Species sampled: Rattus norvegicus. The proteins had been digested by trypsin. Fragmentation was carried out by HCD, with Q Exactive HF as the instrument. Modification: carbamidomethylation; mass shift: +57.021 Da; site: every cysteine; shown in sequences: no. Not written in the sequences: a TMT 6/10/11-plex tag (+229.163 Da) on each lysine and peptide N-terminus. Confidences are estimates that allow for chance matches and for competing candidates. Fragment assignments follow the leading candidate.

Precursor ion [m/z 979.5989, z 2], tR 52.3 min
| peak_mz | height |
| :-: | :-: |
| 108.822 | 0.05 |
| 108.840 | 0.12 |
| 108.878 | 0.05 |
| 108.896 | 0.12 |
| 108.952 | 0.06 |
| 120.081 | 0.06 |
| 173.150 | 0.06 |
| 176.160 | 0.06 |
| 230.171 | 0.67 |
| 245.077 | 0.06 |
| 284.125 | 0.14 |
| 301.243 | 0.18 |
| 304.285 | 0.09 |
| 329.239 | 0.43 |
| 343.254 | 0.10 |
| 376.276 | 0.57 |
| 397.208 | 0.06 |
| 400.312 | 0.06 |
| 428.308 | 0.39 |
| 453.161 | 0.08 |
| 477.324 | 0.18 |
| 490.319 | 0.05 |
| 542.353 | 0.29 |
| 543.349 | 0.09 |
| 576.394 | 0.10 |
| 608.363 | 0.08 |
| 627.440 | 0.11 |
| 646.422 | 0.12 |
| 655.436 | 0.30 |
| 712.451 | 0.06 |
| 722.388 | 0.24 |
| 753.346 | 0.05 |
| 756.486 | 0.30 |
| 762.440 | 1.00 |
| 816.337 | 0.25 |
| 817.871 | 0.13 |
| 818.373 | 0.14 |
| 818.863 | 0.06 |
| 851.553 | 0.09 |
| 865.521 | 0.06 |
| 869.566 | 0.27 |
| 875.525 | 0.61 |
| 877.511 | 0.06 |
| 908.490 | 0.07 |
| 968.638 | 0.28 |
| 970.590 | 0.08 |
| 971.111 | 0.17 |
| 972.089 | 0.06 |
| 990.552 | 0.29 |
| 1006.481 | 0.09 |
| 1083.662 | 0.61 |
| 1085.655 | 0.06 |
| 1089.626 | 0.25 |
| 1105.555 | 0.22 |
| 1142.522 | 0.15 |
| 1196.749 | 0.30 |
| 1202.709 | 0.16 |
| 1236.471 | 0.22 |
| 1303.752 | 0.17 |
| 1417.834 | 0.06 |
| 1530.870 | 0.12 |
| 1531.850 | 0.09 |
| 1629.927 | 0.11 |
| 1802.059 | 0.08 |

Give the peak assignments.
762.440: y5 | 230.171: whole tag | 875.525: y6 | 1083.662: b8 | 376.276: y1 | 329.239: b1 | 428.308: b2 | 756.486: b5 | 1196.749: b9 | 655.436: b4 | 542.353: b3 | 990.552: y7 | 968.638: b7 | 869.566: b6 | 1089.626: y8 | 301.243: a1 | 477.324: y2 | 1303.752: y10 | 1202.709: y9 | 1530.870: y12 | 627.440: a4 | 851.553: b6-H2O | 970.590: precursor-H2O^2 | 608.363: y3 | 400.312: a2

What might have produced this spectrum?
VVNLTLVDLPGMTK
Confidence: 0.99